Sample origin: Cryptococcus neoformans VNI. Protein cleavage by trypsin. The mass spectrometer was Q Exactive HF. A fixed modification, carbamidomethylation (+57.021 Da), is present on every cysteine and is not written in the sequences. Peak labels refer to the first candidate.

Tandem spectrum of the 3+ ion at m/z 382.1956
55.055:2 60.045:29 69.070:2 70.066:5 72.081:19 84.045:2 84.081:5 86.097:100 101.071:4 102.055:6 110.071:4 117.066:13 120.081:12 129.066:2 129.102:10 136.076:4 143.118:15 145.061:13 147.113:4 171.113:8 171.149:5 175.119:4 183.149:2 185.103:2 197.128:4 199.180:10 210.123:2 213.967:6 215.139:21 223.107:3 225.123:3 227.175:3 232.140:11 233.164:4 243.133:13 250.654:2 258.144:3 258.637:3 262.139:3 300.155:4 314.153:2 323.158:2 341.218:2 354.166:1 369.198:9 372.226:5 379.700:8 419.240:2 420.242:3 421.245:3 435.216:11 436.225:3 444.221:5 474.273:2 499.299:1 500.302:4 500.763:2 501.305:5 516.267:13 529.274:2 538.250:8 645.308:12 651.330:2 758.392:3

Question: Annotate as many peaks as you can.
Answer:
a_1: 60.045
imm. E-18: 84.045
imm. L/I: 86.097
imm. E: 102.055
imm. H: 110.071
a_2: 117.066
imm. F: 120.081
int(GL-28): 143.118
b_2: 145.061
int(GL): 171.113
y_1: 175.119
y_3(2+): 185.103
int(LE-28): 215.139
int(LE-18): 225.123
y_2: 232.140
int(LE): 243.133
b_3: 258.144
y_4(2+): 258.637
int(GLE): 300.155
y_5-18(2+): 314.153
y_5(2+): 323.158
y_3: 369.198
y_6(2+): 379.700
y_7-18(2+): 435.216
y_7(2+): 444.221
y_8(2+): 500.763
y_4: 516.267
y_9(2+): 529.274
y_5: 645.308
y_6: 758.392

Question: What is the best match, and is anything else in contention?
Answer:
#1 SGLEIEFHGR 99%

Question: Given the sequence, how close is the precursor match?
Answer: The calculated m/z comes out at 382.1964, for an error of -2.0 ppm.

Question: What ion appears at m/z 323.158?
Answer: mz=323.158; ion=y_5(2+); description=the last 5 residues (EFHGR), charge 2+

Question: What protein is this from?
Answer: Peptidase M20 domain-containing protein 2 (CNAG_02226, J9VSK0), residues 212 to 221.

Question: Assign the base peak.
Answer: The ion imm. L/I accounts for m/z 86.097: the immonium ion of leucine or isoleucine.